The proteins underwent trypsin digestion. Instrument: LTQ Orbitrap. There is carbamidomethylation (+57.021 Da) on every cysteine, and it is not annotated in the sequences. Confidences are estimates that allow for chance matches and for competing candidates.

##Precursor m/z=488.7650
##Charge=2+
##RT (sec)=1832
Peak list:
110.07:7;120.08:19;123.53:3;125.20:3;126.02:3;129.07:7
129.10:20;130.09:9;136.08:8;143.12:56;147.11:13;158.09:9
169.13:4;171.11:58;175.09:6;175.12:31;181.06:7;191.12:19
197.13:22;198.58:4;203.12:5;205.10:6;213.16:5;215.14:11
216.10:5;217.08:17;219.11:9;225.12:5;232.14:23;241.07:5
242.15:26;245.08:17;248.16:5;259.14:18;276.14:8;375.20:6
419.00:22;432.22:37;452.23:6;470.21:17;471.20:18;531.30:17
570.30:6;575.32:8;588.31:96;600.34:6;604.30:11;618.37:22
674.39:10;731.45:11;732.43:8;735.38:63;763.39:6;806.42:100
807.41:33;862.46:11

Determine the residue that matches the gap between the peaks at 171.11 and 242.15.
Between the peaks lies a gap of 71.04, matching alanine (A), for which the residue mass is 71.04.

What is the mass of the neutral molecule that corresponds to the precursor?
975.515 Da; that is (m/z − 1.00728) times 2.

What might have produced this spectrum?
AVAFGVAEGR, firm

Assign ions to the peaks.
y1 175.12, y2 232.14, y4 432.22, y5 531.30, y6 588.31, y7 735.38, y8 806.42, b2 171.11, b3 242.15, y1-NH3 158.09, y6-H2O 570.30, a2 143.12, int(AF-CO) 191.12, int(FG) 205.10, int(AF) 219.11, int(VAFG) 375.20, immonium F 120.08